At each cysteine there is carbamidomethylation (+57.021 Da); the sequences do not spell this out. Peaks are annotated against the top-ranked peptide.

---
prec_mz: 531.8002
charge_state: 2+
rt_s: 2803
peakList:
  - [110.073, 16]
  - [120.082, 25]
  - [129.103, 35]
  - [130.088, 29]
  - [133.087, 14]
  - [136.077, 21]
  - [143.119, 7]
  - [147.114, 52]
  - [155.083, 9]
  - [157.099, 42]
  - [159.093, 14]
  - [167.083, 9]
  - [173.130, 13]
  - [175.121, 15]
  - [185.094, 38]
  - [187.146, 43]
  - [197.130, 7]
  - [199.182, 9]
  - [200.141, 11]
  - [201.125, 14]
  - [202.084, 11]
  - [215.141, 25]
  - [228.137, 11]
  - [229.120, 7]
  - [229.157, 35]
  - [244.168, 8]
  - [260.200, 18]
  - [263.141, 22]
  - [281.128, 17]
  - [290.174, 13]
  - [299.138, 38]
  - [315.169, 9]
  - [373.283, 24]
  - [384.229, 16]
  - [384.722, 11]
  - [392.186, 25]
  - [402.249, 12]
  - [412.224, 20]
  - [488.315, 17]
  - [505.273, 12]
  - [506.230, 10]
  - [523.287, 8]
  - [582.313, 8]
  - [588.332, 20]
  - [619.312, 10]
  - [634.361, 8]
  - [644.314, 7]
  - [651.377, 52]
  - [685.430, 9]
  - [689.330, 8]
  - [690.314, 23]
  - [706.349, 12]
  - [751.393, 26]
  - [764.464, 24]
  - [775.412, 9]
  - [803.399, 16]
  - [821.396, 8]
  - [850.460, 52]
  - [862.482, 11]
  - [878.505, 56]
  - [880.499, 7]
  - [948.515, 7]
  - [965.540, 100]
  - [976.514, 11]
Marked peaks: 147.114: y1 +K; 260.200: y2 +I; 373.283: y3 +L; 488.315: y4 +D; 651.377: y5 +Y; 764.464: y6 +I; 878.505: y7 +N; 965.540: y8 +S; 185.094: b2 +PS; 299.138: b3 +N; 412.224: b4 +I; 690.314: b6 +YD; 803.399: b7 +L; 129.103: y1-18; 130.088: y1-17; 948.515: y8-17; 167.083: b2-18; 281.128: b3-18; 157.099: a2; 384.229: a4; 523.287: parent-17^2; 200.141: internal NI-28; 201.125: internal DL-28; 202.084: internal SN; 228.137: internal NI; 229.120: internal DL; 315.169: internal SNI; 392.186: internal IYD; 505.273: internal IYDL; 506.230: internal NIYD; 136.077: imm(Y)
Likeliest peptide: PSNIYDLIK (secure, 99%)
PTMs: none
Chemical formula: C49H79N11O15
Monoisotopic mass: 1061.5757 Da
Observed mass: 1061.586 Da
Order taken from the database: none

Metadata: organism=Homo sapiens. Fragmented using HCD.